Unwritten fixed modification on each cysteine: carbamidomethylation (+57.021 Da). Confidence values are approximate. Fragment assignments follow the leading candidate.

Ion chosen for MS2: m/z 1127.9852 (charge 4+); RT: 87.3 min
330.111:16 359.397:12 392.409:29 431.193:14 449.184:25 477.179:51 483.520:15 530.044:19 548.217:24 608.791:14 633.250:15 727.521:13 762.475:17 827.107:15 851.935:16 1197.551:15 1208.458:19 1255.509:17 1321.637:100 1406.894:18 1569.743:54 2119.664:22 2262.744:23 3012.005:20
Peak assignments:
- 1255.509: y_10
- 330.111: b_3 +[Gln->pyro-Glu]-QSM
- 477.179: b_4 +F
- 548.217: b_5 +A
- 449.184: a_4
Match: [Gln->pyro-Glu]-QSMFALEPVDDFDLDHWGNFEPIHSLDDPSTMM[Oxidation]EQMER
Confidence in the match: doubtful, 25%
Other contenders: [Gln->pyro-Glu]-QSMFALEPVDDFDLDHWGNFEPIHSLDDPSTM[Oxidation]MEQMER - doubtful, 25%; [Gln->pyro-Glu]-QSMFALEPVDDFDLDHWGNFEPIHSLDDPSTMMEQM[Oxidation]ER - doubtful, 15%; something unlisted - doubtful, 35%

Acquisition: Species of origin: Schistosoma mansoni. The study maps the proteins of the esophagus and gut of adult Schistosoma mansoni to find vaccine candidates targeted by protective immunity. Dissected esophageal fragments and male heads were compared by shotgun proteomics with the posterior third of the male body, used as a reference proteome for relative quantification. Recorded for this sample: material: esophageal fragment; time: adult, 45 days after mouse infection. Protein cleavage by trypsin.